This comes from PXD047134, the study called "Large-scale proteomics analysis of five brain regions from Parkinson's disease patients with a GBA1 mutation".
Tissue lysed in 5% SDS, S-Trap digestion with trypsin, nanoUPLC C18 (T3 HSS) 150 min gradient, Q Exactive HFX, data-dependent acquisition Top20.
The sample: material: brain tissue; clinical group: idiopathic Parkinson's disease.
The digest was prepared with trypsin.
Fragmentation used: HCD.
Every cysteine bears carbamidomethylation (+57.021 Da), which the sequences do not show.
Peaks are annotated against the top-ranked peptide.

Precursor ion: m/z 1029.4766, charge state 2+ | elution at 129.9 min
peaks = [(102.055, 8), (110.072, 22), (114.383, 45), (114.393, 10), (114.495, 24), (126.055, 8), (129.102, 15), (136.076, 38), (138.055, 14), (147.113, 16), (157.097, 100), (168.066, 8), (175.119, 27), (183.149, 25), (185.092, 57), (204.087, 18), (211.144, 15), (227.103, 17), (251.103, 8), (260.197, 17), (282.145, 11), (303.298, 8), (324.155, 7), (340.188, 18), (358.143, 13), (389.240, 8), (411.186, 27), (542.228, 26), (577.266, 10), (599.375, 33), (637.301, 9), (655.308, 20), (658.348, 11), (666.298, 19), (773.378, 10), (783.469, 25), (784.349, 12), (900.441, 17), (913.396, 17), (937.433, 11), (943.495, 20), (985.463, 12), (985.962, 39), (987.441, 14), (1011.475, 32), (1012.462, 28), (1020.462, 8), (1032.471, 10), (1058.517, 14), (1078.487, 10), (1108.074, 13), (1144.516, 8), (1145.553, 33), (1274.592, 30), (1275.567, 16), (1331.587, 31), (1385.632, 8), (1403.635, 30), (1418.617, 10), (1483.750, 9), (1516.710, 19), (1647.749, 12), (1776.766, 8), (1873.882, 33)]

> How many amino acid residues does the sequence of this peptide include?
Residues: 18.

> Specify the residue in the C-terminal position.
Lysine, i.e. K.

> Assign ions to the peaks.
147.113 y_1, 260.197 y_2, 389.240 y_3, 599.375 y_5, 783.469 y_7, 943.495 y_8, 1058.517 y_9, 1145.553 y_10, 1274.592 y_11, 1403.635 y_12, 1516.710 y_13, 1647.749 y_14, 937.433 y_16^2, 985.962 y_17^2, 185.092 b_2, 282.145 b_3, 411.186 b_4, 542.228 b_5, 655.308 b_6, 784.349 b_7, 913.396 b_8, 129.102 y_1-18, 1385.632 y_12-18, 637.301 b_6-18, 157.097 a_2, 1020.462 precursor-18^2, 183.149 PL-28 internal, 211.144 PL internal, 227.103 PE internal, 324.155 PPE internal, 340.188 PLE internal, 358.143 PEM internal, 102.055 immonium E

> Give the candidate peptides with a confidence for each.
1) SPPEMLEESDCPSPLELK [confident]

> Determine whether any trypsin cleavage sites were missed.
The peptide contains none.

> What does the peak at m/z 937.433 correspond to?
It is y_16^2 at m/z 937.433: the last 16 residues (PEMLEESDCPSPLELK), charge 2+.

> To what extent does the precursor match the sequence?
Calculated m/z: 1029.4739; error: +2.6 ppm.

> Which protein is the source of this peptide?
Dual specificity calcium/calmodulin-dependent 3',5'-cyclic nucleotide phosphodiesterase 1B (PDE1B, Q01064), residues 7 to 24.